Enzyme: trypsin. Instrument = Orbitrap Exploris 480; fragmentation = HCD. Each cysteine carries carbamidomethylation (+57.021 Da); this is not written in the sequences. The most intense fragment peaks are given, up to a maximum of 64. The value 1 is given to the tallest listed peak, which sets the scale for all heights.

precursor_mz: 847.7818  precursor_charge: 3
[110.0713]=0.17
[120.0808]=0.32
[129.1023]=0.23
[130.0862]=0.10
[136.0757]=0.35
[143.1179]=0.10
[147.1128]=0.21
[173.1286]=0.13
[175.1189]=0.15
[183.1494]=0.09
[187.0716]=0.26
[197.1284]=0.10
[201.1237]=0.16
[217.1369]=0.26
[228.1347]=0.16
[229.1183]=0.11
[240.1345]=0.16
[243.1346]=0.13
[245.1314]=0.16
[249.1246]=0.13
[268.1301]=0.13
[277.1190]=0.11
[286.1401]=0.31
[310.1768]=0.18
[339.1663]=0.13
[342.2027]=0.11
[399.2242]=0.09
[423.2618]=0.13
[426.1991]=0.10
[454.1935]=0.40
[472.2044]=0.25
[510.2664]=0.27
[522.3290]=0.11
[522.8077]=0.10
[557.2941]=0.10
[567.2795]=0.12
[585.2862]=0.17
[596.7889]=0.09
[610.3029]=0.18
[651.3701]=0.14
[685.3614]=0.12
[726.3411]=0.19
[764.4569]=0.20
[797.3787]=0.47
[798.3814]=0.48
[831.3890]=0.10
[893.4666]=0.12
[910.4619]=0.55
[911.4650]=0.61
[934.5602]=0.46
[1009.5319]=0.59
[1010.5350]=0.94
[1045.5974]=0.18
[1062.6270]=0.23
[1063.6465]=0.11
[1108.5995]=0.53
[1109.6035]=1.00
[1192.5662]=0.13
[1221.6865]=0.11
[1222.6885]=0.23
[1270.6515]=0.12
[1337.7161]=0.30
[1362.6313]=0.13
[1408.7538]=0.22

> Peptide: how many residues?
It contains 22 residues.

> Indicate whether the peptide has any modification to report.
No reportable modification.

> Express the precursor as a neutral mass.
With 1.00728 as the proton mass, (m/z − 1.00728) × 3 = 2540.324 Da.

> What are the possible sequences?
MIDLHPLQDESTVQGILEVIYK
Match confidence: 0.99
Could also be: none

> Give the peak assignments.
y8 at 934.5602; Y immonium at 136.0757; a2 at 217.1369; y1-H2O at 129.1023; y9 at 1062.6270; y1 at 147.1128; y6 at 764.4569; y2 at 310.1768; y9-NH3 at 1045.5974; b5 at 610.3029; H immonium at 110.0713; b2 at 245.1314; y5 at 651.3701; b12-H2O at 1362.6313; y3 at 423.2618; b10 at 1192.5662; y4 at 522.3290; int(IDL) at 342.2027; y9-H2O++ at 522.8077; y1-NH3 at 130.0862; b10++ at 596.7889
Probable co-eluting peptide: EGVADIVVIATDSFTR (2+, m/z 846.94): y1 at 175.1189; b2 at 187.0716; b3 at 286.1401; b5 at 472.2044; y4 at 510.2664; b6 at 585.2862; y6 at 726.3411; y7 at 797.3787; y8 at 910.4619; y9 at 1009.5319; y10 at 1108.5995; y11 at 1221.6865; b13 at 1270.6515